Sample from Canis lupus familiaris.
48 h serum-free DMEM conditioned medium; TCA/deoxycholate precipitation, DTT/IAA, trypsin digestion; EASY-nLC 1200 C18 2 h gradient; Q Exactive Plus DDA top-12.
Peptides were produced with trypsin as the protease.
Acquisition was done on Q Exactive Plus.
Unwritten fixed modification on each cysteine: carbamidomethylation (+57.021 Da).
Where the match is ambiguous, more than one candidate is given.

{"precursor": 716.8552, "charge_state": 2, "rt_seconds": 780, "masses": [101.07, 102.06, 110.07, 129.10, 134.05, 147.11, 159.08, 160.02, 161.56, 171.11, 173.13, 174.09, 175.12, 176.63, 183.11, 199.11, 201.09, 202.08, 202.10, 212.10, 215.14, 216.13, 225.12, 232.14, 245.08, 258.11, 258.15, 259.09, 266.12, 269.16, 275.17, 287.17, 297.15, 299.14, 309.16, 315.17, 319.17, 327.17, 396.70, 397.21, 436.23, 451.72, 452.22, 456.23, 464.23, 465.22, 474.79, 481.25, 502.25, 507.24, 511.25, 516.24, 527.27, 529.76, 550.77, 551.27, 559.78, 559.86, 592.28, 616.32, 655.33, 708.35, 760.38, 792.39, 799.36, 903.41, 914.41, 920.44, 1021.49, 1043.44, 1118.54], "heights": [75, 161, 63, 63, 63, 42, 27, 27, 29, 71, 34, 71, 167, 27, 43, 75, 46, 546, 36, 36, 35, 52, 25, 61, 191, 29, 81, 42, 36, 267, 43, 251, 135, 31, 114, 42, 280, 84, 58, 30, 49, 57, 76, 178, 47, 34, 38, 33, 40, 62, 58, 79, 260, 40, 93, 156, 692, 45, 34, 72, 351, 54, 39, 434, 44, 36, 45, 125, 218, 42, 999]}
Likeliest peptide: GGSLPTQHQAHGSR
Posterior probability: 0.99
Elemental formula: C58H93N23O20
Mass error: -0.6 ppm
Share of listed intensity explained: 76%
Cleavages seen: 10 of 13
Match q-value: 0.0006
Order not shown by the fragments: G1-S3, G12-S13
Peaks accounted for: 1118.54 y10+, 559.78 y10++, 202.08 b3+, 792.39 y7+, 655.33 y6+, 319.17 y3+, 527.27 y5+, 287.17 a4+, 1021.49 y9+, 456.23 y4+, 175.12 y1+, 551.27 y10-NH3++, 297.15 b4-H2O+, 920.44 y8+, 309.16 PTQ-H2O internal, 550.77 y10-H2O++, 327.17 PTQ internal, 258.15 GSL internal, 452.22 y8-NH3++, 101.07 imm(Q), 199.11 PT internal, 616.32 y11++, 174.09 a3+, 171.11 PT-CO internal, 110.07 imm(H), 396.70 y7++, 511.25 y9++, 451.72 y8-H2O++, 708.35 precursor-NH3++, 464.23 PTQH internal, 315.17 b4+, 502.25 y9-H2O++, 760.38 b8-H2O+, 903.41 y8-NH3+, 266.12 QH internal, 592.28 PTQHQ internal, 465.22 QHQA internal